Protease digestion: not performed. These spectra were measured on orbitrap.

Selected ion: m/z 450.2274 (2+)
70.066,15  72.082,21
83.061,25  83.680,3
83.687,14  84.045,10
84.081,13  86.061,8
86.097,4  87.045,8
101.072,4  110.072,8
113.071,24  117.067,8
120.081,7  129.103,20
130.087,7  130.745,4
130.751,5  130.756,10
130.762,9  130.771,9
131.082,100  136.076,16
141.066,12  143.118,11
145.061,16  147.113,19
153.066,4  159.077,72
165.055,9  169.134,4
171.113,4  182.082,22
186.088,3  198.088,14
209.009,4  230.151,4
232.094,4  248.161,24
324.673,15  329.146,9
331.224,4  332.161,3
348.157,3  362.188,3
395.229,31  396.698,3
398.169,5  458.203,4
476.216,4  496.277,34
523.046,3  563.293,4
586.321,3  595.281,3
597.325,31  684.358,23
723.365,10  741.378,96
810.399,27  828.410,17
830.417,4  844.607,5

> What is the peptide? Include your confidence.
ASGSTTFTK, high

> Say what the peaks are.
a2: 131.082
y7: 741.378
b2: 159.077
y4: 496.277
y5: 597.325
y3: 395.229
y8-18: 810.399
y2: 248.161
y6: 684.358
y1-18: 129.103
y1: 147.113
y8: 828.410
internal-SG: 145.061
b3-18: 198.088
immonium K-17: 84.081
b2-18: 141.066
y7-18: 723.365
internal-SG-28: 117.067
immonium F: 120.081
y1-17: 130.087
y2-18: 230.151
internal-SGS: 232.094
y7-18(2+): 362.188

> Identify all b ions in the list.
b2.

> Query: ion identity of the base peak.
Peak m/z 131.082 -> a2: the first 2 residues (AS), charge 1+, minus CO.